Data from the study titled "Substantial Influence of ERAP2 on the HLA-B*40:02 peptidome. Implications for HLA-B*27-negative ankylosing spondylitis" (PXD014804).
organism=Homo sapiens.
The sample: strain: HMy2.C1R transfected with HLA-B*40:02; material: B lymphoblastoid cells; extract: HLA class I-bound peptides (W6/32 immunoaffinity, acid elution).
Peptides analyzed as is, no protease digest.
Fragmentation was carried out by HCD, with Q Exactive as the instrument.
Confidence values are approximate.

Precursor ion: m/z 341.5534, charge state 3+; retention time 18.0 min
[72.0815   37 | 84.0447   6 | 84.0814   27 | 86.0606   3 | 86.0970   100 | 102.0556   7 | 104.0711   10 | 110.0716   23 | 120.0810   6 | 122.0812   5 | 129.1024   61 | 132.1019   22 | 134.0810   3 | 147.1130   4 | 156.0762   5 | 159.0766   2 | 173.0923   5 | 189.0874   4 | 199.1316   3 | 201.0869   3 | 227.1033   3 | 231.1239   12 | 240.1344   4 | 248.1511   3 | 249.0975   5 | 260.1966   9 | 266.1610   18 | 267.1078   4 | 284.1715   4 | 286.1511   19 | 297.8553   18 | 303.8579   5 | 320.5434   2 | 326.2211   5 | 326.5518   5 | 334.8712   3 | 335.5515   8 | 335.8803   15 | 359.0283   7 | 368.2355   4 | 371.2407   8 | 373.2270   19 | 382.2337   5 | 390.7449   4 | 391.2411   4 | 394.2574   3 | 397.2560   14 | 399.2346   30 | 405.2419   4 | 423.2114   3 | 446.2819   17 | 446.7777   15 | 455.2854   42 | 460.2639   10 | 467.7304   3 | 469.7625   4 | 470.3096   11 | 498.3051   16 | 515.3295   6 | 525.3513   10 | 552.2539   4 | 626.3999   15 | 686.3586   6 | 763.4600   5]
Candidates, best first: {"RELVKHLK": 0.65, "RELVKHKL": 0.25}
More than one peptide fits the precursor and some of the fragments.
Annotation (first sequence):
| m/z | ion |
|---|---|
| 72.0815 | imm V |
| 84.0447 | imm E-H2O |
| 84.0814 | imm K-NH3 |
| 86.0970 | imm L/I |
| 102.0556 | imm E |
| 110.0716 | imm H |
| 129.1024 | y1-H2O |
| 147.1130 | y1 |
| 199.1316 | y3^2 |
| 260.1966 | y2 |
| 266.1610 | internal KH |
| 286.1511 | b2 |
| 335.5515 | precursor-H2O^3 |
| 335.8803 | precursor-NH3^3 |
| 371.2407 | a3 |
| 373.2270 | b6-H2O^2 |
| 382.2337 | b6^2 |
| 397.2560 | y3 |
| 399.2346 | b3 |
| 470.3096 | a4 |
| 498.3051 | b4 |
| 525.3513 | y4 |
| 626.3999 | b5 |
| 763.4600 | b6 |